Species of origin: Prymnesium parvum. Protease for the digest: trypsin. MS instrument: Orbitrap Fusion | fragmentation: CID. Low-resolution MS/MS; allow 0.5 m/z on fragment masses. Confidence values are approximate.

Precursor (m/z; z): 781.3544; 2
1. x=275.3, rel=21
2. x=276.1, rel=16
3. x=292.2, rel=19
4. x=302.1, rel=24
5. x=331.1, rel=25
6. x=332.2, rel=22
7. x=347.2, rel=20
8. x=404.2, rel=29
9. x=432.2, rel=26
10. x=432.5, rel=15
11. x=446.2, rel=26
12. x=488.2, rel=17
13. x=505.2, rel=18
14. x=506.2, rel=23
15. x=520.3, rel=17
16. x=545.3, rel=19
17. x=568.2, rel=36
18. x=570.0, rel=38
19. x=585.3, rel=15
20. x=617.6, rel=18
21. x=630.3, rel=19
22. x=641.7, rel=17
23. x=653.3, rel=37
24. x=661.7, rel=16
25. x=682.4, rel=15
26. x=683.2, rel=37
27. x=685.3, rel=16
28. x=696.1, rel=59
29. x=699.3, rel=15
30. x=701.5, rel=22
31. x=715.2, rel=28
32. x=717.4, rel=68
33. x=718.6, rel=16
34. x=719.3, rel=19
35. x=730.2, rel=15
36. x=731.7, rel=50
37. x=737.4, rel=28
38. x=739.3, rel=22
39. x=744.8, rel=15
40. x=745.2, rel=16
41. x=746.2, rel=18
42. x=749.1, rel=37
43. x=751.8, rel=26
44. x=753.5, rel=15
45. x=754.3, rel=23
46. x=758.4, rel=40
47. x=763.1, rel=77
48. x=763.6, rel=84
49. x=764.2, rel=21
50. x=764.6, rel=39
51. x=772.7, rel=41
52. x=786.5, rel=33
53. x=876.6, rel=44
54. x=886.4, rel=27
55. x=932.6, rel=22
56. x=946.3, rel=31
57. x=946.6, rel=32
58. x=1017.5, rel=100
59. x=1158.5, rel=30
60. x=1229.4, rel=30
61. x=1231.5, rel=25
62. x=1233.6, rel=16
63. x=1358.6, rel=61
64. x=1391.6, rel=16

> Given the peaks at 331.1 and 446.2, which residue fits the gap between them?
The difference is 115.1, which corresponds to aspartate (D), residue mass 115.0.

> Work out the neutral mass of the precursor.
From (m/z − 1.00728) × 2 we get 1560.694 Da.

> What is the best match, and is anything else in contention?
1) VAC(+57.02)DVAC(+57.02)RPEAEGK (confidence 99%)

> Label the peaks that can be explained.
404.2 y4; 630.3 y6 +PE; 786.5 y7 +R; 946.6 y8 +C(+57.02); 1017.5 y9 +A; 1231.5 y11 +DV; 1391.6 y12 +C(+57.02); 696.1 y12++; 731.7 y13++ +A; 331.1 b3 +VAC(+57.02); 446.2 b4 +D; 545.3 b5 +V; 932.6 b8 +AC(+57.02)R; 1158.5 b10 +PE; 1229.4 b11 +A; 1358.6 b12 +E; 758.4 b7-H2O; 772.7 precursor-H2O++

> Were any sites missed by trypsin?
The peptide contains none.